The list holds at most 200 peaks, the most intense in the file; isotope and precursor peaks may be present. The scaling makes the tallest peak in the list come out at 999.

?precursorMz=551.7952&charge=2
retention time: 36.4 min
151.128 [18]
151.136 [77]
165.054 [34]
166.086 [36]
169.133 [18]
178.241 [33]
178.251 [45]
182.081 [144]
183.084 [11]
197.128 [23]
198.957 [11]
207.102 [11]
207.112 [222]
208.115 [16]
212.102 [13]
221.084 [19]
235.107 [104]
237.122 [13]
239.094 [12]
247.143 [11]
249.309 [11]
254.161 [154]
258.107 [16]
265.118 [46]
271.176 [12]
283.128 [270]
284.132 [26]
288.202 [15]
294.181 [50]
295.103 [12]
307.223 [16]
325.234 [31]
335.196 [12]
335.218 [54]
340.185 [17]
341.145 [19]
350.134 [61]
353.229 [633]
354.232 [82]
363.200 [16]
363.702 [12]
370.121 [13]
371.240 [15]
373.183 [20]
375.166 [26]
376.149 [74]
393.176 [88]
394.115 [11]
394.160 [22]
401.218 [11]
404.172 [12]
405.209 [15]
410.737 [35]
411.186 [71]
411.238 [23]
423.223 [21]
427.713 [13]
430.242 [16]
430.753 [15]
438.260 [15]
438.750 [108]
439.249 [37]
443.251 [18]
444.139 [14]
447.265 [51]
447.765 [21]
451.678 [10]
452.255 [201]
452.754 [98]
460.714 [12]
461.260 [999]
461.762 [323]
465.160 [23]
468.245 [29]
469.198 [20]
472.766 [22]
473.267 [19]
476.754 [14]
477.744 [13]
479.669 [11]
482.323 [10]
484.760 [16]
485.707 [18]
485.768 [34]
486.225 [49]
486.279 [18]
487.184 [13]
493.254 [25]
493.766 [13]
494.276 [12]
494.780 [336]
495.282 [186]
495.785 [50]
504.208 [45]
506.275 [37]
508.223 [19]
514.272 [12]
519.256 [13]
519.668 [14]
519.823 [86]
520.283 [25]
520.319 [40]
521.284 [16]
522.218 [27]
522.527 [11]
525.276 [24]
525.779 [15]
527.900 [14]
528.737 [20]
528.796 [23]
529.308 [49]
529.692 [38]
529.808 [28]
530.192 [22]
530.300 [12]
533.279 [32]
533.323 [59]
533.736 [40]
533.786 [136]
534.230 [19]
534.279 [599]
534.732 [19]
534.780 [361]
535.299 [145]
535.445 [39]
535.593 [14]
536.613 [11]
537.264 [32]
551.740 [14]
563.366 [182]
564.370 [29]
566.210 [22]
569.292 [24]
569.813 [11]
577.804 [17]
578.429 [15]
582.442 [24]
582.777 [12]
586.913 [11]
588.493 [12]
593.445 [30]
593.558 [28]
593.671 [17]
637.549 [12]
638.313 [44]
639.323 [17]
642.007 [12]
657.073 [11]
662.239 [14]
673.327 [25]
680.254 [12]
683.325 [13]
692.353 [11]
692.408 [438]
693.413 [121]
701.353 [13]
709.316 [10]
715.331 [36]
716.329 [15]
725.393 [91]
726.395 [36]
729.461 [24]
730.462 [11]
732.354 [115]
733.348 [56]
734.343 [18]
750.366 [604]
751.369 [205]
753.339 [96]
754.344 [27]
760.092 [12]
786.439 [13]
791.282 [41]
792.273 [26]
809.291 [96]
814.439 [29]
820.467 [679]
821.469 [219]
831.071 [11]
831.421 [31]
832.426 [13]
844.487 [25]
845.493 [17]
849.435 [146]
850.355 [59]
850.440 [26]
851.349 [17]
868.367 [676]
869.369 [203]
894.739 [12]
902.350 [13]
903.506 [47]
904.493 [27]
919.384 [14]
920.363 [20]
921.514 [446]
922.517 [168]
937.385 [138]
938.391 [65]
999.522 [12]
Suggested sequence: RPVPLEQTY
Match confidence: 0.90
Calculated monoisotopic mass: 1101.5819 Da; Precursor error: -5.4 ppm; Matched intensity: 51%; Source protein: U5 small nuclear ribonucleoprotein 200 kDa helicase (SNRNP200, O75643); Protein positions: 681-689
Explained peaks: 461.260 [b8++], 820.467 [b7], 353.229 [b3], 750.366 [y6], 921.514 [b8], 692.408 [b6], 461.762 [b8++ isotope], 283.128 [y2], 821.469 [b7 isotope], 751.369 [y6 isotope], 452.255 [b8-H2O++], 563.366 [b5], 922.517 [b8 isotope], 254.161 [b2], 849.435 [y7], 182.081 [y1], 693.413 [b6 isotope], 732.354 [y6-H2O], 452.754 [b8-H2O++ isotope], 393.176 [y3-H2O], 354.232 [b3 isotope], 411.186 [y3], 335.218 [b3-H2O], 294.181 [internal PVP], 903.506 [b8-H2O], 265.118 [y2-H2O], 410.737 [b7++], 325.234 [a3], 831.421 [y7-H2O], 468.245 [internal PLEQ], 564.370 [b5 isotope], 904.493 [b8-NH3], 522.218 [y4-H2O], 284.132 [y2 isotope], 850.440 [y7 isotope], 569.292 [internal PLEQT], 197.128 [internal PV], 411.238 [b7++ isotope], 394.160 [y3-NH3], 169.133 [internal PV-CO], 340.185 [internal PLE], 258.107 [internal EQ], 832.426 [y7-H2O isotope], 183.084 [y1 isotope]

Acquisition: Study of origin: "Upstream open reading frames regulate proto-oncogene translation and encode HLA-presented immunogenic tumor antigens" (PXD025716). Sampled organism(s): Homo sapiens. Digestion: none; peptides measured without protease treatment. Fragmentation | CID.